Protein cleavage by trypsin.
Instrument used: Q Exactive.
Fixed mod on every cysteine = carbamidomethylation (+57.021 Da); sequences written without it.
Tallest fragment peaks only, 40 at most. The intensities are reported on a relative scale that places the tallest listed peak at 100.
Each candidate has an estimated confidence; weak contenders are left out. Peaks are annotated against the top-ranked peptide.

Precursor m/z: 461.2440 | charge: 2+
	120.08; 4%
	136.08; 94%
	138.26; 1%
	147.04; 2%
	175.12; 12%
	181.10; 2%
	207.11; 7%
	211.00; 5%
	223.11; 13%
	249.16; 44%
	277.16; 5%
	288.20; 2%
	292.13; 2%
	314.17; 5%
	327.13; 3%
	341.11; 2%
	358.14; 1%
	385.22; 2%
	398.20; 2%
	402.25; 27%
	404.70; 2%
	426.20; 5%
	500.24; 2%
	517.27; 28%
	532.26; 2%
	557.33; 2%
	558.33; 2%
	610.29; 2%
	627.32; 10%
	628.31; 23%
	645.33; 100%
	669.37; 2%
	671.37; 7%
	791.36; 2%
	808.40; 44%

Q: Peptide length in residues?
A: Its length is 7 residues.

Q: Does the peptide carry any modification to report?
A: No reportable modification.

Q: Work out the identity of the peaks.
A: y1+ +R = 175.12, y2+ +I = 288.20, y3+ +N = 402.25, y4+ +D = 517.27, y5+ +Q = 645.33, y6+ +Y = 808.40, y6++ = 404.70, b2+ +LY = 277.16, y3-NH3+ = 385.22, y4-NH3+ = 500.24, y5-H2O+ = 627.32, y5-NH3+ = 628.31, y5-H2O++ = 314.17, a2+ = 249.16, int YQ = 292.13, int QDN = 358.14, immonium Y = 136.08

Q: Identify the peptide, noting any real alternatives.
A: LYQDNIR (prob. 0.99)